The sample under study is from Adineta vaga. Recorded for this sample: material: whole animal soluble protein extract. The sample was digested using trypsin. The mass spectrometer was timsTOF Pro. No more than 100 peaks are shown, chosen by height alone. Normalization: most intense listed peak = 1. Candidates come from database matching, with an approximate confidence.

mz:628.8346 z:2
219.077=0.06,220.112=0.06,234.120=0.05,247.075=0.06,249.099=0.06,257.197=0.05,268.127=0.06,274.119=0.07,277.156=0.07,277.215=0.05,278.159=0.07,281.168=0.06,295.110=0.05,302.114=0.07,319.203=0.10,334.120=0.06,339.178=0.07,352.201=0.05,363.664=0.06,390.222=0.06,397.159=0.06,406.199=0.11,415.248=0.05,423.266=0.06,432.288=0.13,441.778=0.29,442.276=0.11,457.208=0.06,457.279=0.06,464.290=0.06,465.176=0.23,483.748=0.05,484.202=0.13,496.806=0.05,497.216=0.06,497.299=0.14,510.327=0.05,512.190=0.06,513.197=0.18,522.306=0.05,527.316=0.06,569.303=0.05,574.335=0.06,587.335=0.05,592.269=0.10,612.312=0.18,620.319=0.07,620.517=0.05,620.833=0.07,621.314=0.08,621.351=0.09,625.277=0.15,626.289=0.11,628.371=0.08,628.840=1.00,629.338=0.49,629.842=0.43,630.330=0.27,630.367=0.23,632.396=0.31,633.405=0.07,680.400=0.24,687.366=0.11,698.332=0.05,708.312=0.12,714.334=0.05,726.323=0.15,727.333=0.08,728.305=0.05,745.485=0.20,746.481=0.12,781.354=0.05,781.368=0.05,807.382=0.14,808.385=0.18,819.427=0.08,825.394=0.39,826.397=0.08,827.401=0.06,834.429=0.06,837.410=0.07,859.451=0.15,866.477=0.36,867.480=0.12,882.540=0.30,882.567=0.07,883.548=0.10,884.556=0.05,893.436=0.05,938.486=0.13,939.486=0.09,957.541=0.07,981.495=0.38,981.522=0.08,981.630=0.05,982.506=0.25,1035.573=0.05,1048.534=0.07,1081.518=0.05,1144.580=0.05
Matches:
  DMQHLTVLTAK: 0.99
Chemical formula: C54H93N15O17S
Error: -3.8 ppm
Explained intensity: 46%
Bonds covered: 7 of 10
Measured neutral mass: 1255.655 Da
Order taken from the database: D1-M2, T9-K11
Fragment ions: a2 (219.077); b2 (247.075); y3 (319.203); int. HLT (352.201); b6^2 (363.664); y4-NH3 (415.248); y4 (432.288); y8^2 (441.778); y8^2+i (442.276); y9-H2O^2 (496.806); y9-NH3^2 (497.299); b4 (512.190); prec-NH3^2 (620.319); b5 (625.277); prec^2 (628.840); prec^2+i (629.338); prec^2+2i (629.842); y6 (632.396); a6 (698.332); b6-H2O (708.312); b6 (726.323); b6+i (727.333); y7 (745.485); b7-H2O (807.382); b7 (825.394); b7+i (826.397); b7+2i (827.401); y8 (882.540); y8+i (883.548); y8+2i (884.556); b8 (938.486); b8+i (939.486)